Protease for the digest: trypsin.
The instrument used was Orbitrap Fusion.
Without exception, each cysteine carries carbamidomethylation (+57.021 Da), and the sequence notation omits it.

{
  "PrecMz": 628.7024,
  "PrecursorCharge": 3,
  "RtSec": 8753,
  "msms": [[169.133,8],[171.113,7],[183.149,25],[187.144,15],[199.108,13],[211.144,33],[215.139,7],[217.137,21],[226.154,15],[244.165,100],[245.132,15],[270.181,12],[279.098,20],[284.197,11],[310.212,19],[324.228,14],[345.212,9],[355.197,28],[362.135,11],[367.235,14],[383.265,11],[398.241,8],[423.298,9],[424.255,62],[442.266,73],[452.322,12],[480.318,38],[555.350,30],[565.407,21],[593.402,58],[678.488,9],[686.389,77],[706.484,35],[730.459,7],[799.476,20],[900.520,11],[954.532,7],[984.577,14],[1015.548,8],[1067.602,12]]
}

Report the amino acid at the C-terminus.
Lysine (K).

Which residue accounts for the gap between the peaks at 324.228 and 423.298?
Observed difference: 99.070. Matching residue: valine (V). Residue mass: 99.068.

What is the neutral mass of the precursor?
1883.085 Da; that is (m/z − 1.00728) times 3.

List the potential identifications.
LPIVGLIYDTIMIPTPK - 98%

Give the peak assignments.
  244.165 y2
  686.389 y6
  442.266 y4
  424.255 y4-H2O
  593.402 b6
  480.318 b5
  706.484 b7
  211.144 b2
  555.350 y5
  183.149 a2
  217.137 internal IM-CO
  565.407 a6
  279.098 internal YD
  799.476 y7
  310.212 internal PIV
  226.154 y2-H2O
  187.144 internal TI-CO
  245.132 internal IM
  367.235 internal PIVG
  984.577 b9
  324.228 b3
  199.108 internal PT
  452.322 a5
  270.181 internal IVG
  383.265 internal IVGL
  284.197 internal GLI
  900.520 y8
  423.298 b4
  678.488 a7
  345.212 y3
  1015.548 y9
  171.113 internal GL
  215.139 internal TI

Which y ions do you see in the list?
y2, y3, y4, y5, y6, y7, y8 and y9.

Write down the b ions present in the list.
b2, b3, b4, b5, b6, b7 and b9.

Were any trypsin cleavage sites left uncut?
Missed sites: 0.